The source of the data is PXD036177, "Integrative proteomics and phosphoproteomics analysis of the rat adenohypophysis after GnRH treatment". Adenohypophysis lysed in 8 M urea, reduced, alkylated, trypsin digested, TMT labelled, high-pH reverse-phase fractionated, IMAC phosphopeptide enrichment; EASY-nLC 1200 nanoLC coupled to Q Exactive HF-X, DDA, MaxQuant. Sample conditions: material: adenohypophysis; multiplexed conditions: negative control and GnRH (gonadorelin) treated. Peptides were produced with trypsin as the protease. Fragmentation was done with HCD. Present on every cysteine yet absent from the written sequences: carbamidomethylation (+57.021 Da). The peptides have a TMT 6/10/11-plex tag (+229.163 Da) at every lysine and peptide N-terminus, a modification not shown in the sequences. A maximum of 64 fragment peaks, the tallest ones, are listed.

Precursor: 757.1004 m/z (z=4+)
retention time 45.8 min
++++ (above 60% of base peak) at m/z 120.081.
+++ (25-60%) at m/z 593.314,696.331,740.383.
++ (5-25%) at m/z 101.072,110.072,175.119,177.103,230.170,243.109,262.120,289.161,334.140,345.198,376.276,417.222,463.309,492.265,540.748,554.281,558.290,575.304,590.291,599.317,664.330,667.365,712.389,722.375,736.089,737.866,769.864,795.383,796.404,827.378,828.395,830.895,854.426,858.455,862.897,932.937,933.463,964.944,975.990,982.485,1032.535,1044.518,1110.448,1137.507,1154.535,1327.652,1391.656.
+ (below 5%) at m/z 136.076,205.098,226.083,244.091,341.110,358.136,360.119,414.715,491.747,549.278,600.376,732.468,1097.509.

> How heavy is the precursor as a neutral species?
3024.372 Da; that is (m/z − 1.00728) times 4.

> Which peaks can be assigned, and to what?
101.072  immonium Q
110.072  immonium H
120.081  immonium F
175.119  y1
177.103  GF-28 internal
205.098  GF internal
230.170  tag ion
243.109  NQ internal
244.091  QD internal
262.120  FN internal
289.161  y3
334.140  FAD internal
345.198  b1
358.136  NQD internal
417.222  y4
492.265  b2
554.281  y5
558.290  y10-64(2+)
575.304  b3-18
590.291  y10(2+)
593.314  b3
664.330  y12-64(2+)
667.365  y6
696.331  y12(2+)
712.389  a4
722.375  b4-18
737.866  y13-64(2+)
740.383  b4
769.864  y13(2+)
795.383  y14-64(2+)
796.404  y7
827.378  y14(2+)
830.895  y15-64(2+)
854.426  b5
862.897  y15(2+)
932.937  y17-64(2+)
933.463  y8
964.944  y17(2+)
982.485  b6
1032.535  y9
1097.509  b7
1137.507  b8-17
1154.535  b8
1327.652  y12-64
1391.656  y12

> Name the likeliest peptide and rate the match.
DFTFNQDGFADFPDM(ox)VHELHQGGR
Confidence in the match: 99%
Could also be: none in contention